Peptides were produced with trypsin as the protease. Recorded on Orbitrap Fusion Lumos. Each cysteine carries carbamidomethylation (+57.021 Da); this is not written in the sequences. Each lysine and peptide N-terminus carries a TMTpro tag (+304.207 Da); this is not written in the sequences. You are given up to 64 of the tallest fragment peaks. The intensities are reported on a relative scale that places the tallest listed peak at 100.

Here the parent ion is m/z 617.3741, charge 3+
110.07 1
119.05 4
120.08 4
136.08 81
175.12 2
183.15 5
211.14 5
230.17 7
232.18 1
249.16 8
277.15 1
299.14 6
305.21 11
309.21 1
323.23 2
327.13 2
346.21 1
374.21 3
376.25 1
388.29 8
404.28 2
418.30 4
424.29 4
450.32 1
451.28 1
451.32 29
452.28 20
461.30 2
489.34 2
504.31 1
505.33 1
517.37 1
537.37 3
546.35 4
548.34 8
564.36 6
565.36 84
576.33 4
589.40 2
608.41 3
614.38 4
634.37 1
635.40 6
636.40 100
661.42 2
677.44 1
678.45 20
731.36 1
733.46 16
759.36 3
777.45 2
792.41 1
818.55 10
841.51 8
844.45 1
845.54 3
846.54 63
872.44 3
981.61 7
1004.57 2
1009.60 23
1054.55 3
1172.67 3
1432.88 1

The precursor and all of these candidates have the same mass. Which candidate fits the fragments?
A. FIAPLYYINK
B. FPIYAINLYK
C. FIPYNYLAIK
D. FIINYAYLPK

Which one? A, FIAPLYYINK.

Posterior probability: 99%
Ion assignments: 120.08 = imm(F), 136.08 = imm(Y), 183.15 = PL-CO internal, 211.14 = PL internal, 249.16 = LY-CO internal, 277.15 = LY internal, 299.14 = YY-CO internal, 305.21 = cleaved tag, 327.13 = YY internal, 374.21 = PLY internal, 424.29 = a1, 451.32 = y1, 452.28 = b1, 537.37 = a2, 548.34 = y2-NH3, 565.36 = b2, 608.41 = a3, 636.40 = b3, 661.42 = y3-NH3, 678.45 = y3, 733.46 = b4, 818.55 = a5, 841.51 = y4, 846.54 = b5, 981.61 = a6, 1004.57 = y5, 1009.60 = b6, 1172.67 = b7